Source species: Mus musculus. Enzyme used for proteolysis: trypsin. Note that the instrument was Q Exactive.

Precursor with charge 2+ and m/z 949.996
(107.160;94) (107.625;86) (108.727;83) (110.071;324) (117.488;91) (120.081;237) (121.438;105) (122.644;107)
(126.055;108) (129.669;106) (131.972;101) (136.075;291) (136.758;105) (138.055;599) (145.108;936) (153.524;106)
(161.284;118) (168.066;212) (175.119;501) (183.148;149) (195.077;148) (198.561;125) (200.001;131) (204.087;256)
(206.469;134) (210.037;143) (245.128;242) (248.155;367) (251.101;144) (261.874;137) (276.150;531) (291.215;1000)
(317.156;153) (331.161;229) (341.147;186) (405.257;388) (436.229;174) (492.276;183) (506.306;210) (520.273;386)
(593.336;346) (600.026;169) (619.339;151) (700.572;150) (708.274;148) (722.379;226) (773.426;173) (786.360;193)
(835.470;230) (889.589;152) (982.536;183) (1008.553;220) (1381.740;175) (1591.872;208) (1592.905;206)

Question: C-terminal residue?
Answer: Lysine, symbol K.

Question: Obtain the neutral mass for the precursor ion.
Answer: That works out to 1897.977 Da: (m/z − 1.00728) × 2.

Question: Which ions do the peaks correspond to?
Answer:
ion	m/z
y1	291.22
y2	405.26
y3	506.31
y4	593.34
y5	722.38
y6	835.47
y7	982.54
b1	276.15
b6-H2O	786.36
a1	248.16
internal PNE	341.15
F immonium	120.08
intact tag	145.11

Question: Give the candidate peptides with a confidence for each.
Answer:
1. [iTRAQ4plex]-MSPNETLFLESTNK[iTRAQ4plex] - confident

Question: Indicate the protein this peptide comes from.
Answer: Ras-related GTP-binding protein C (Rragc, Q99K70), residues 84 to 97.

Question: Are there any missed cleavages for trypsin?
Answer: No missed cleavages.

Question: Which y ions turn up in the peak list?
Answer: y1, y2, y3, y4, y5, y6 and y7.